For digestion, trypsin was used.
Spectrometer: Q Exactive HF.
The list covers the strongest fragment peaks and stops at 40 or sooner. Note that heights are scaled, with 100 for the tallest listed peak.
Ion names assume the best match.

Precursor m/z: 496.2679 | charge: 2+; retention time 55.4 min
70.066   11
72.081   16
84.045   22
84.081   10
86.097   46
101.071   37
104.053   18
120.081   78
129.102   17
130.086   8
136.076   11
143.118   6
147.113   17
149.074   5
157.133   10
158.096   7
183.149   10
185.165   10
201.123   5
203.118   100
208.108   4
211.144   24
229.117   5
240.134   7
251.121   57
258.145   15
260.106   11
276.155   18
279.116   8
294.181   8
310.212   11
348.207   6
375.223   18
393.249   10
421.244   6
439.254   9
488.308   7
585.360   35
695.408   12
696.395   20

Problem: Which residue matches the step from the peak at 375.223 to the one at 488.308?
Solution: The interval measures 113.085 and matches leucine or isoleucine (L/I), residue mass 113.084.

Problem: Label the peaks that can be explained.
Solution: {"y1": 147.11, "y2": 276.16, "y3": 375.22, "y4": 488.31, "y5": 585.36, "b2": 279.12, "y1-H2O": 129.10, "y1-NH3": 130.09, "y2-H2O": 258.15, "y6-H2O": 695.41, "y6-NH3": 696.40, "y6-H2O^2": 348.21, "a2": 251.12, "PL-CO internal": 183.15, "VE-CO internal": 201.12, "PL internal": 211.14, "VE internal": 229.12, "MQ internal": 260.11, "PLV internal": 310.21, "PLVE internal": 439.25, "imm P": 70.07, "imm V": 72.08, "imm E-H2O": 84.05, "imm K-NH3": 84.08, "imm L/I": 86.10, "imm Q": 101.07, "imm M": 104.05, "imm F": 120.08}

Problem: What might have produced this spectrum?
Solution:
  FMQPLVEK	0.99

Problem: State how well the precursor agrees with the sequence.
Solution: The calculated value is m/z 496.2677, and the resulting error is +0.4 ppm.

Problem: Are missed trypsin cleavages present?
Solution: Count: 0.

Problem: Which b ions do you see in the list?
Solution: b2.

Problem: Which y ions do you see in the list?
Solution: y1, y2, y3, y4 and y5.